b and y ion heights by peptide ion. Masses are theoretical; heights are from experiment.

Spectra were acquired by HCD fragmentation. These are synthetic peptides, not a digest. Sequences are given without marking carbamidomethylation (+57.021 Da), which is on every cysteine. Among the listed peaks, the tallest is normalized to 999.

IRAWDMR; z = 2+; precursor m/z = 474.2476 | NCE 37
175.119	803	y1
270.192	35	b2
306.159	999	y2
341.230	25	b3
527.309	24	b4
642.336	679	b5
678.303	133	y5

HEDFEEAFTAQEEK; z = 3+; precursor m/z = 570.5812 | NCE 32
147.113	142	y1
267.109	258	b2
276.155	183	y2
302.650	12	y5^2
329.627	66	b5^2
353.174	54	y6^2
382.136	222	b3
394.148	65	b6^2
405.198	153	y3
426.709	83	y7^2
429.667	37	b7^2
529.204	521	b4
533.257	234	y4
553.725	46	b9^2
604.294	707	y5
658.247	703	b5
705.341	999	y6
787.289	844	b6
852.410	436	y7
858.326	659	b7
923.447	119	y8
1005.395	81	b8
1052.490	30	y9

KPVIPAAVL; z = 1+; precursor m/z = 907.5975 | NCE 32
226.155	91	b2
231.170	7	y2
302.207	9	y3
325.223	159	b3
438.307	999	b4
470.297	309	y5
535.360	29	b5
583.381	86	y6
606.397	68	b6
677.434	174	b7
776.503	191	b8
779.503	26	y8

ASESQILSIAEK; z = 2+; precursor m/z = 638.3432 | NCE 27
147.113	104	y1
159.076	217	b2
276.155	105	y2
288.119	115	b3
347.193	308	y3
375.151	138	b4
451.271	28	y8^2
460.277	149	y4
494.787	39	y9^2
503.210	150	b5
547.309	686	y5
559.309	43	y10^2
602.825	47	y11^2
616.294	166	b6
660.393	999	y6
729.378	57	b7
773.477	763	y7
816.410	16	b8
901.535	344	y8
988.567	711	y9
1117.610	209	y10
1204.642	34	y11

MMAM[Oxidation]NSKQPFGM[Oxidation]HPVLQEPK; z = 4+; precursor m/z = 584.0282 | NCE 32
147.113	137	y1
244.166	999	y2
263.088	276	b2
334.125	86	b3
373.208	42	y3
405.740	299	y7^2
465.908	92	y12^3
469.698	23	b8^2
474.269	125	y8^2
481.161	24	b4
501.267	89	y4
547.787	23	y9^2
576.298	151	y10^2
614.351	159	y5
618.317	73	y16^3
649.832	97	y11^2
667.329	170	y17^3
691.008	645	y18^3
697.316	54	b18^3
698.358	671	y12^2
734.688	388	y19^3
762.387	55	y13^2
810.331	28	b7
810.472	618	y7
826.435	47	y14^2
869.951	57	y15^2
926.972	82	y16^2
938.389	32	b8
947.531	71	y8
980.949	27	b17^2
1151.588	26	y10
1395.709	19	y12

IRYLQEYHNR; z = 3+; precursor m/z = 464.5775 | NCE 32
175.119	227	y1
213.614	464	y3^2
270.192	179	b2
273.674	22	b4^2
289.162	436	y2
295.146	298	y4^2
337.703	85	b5^2
359.667	16	y5^2
402.224	29	b6^2
423.696	28	y6^2
426.221	999	y3
433.256	272	b3
546.340	567	b4
552.285	21	b8^2
589.284	629	y4
609.307	14	b9^2
639.821	53	y9^2
674.398	392	b5
718.327	420	y5
803.441	534	b6
846.385	92	y6
966.504	105	b7

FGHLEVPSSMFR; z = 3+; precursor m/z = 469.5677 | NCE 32
175.119	167	y1
205.097	8	b2
292.645	59	b5^2
322.187	167	y2
342.156	370	b3
362.676	312	y6^2
390.706	14	b7^2
453.228	159	y3
455.240	190	b4
540.260	559	y4
584.283	680	b5
627.292	999	y5
683.351	360	b6
724.345	550	y6